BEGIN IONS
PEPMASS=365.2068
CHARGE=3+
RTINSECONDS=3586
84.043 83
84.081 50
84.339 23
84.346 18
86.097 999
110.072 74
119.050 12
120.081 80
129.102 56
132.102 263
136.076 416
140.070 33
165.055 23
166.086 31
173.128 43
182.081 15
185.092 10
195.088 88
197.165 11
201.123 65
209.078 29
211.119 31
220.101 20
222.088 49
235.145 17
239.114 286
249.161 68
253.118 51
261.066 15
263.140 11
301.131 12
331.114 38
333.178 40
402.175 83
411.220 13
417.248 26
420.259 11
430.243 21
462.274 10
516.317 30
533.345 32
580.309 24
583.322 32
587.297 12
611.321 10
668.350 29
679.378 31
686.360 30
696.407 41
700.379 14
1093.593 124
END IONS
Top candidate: THYGKVYLL, firm
PTMs: none
Elemental formula: C53H80N12O13
Calculated monoisotopic mass: 1092.5968 Da
Precursor mass error: +1.6 ppm
Intensity explained: 64%
Cleavages seen: 5 of 8
Species: Homo sapiens
Neutral mass: 1092.599 Da
What each peak is: 84.081 is immonium K-NH3, 86.097 is immonium L/I, 110.072 is immonium H, 132.102 is y1, 136.076 is immonium Y, 211.119 is a2, 235.145 is internal VY-CO, 239.114 is b2, 263.140 is internal VY, 301.131 is internal HY, 402.175 is b3, 587.297 is b5, 668.350 is b6-H2O, 686.360 is b6

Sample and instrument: Organism: Homo sapiens. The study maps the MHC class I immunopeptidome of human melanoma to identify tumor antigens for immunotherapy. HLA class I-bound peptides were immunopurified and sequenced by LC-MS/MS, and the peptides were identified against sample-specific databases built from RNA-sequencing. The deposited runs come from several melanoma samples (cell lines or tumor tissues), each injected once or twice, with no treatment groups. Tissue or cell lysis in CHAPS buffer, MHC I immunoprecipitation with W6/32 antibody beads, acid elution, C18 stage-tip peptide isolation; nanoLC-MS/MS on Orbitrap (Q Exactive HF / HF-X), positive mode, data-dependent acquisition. Conditions of this sample: extract: MHC class I immunoprecipitated peptides. The analysis was done without digesting the sample with a protease.